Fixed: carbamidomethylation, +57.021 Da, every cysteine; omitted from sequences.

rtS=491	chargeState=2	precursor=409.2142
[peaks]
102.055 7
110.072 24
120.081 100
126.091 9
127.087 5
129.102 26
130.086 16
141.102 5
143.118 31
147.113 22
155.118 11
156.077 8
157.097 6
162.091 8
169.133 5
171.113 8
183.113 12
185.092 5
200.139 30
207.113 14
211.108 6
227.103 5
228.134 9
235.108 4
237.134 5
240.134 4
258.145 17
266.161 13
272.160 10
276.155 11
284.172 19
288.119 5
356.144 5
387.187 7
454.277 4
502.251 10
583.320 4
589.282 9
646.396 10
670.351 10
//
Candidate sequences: {"FSEAVHK": "confident"}
PTMs: none
Calculated mass: 816.4130 Da
Precursor error: +1.0 ppm
Intensity explained: 62%
Backbone bonds with an ion: 5 of 6
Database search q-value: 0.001
Protein match: TRPM8 channel-associated factor 3 (Tcaf3, Q6QR59)
What each peak is: 102.06: imm E, 110.07: imm H, 120.08: imm F, 129.10: y1-H2O, 130.09: y1-NH3, 143.12: int. AV-CO, 147.11: y1, 171.11: int. AV, 207.11: a2, 235.11: b2, 237.13: int. VH, 266.16: y2-H2O, 284.17: y2, 288.12: int. SEA, 387.19: int. SEAV, 454.28: y4, 583.32: y5, 670.35: y6

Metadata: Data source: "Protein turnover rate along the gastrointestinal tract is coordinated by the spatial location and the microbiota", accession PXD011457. Origin (species): Mus musculus. The sample: treatment: germ-free. Peptides were produced with trypsin as the protease. Precursors were fragmented using HCD.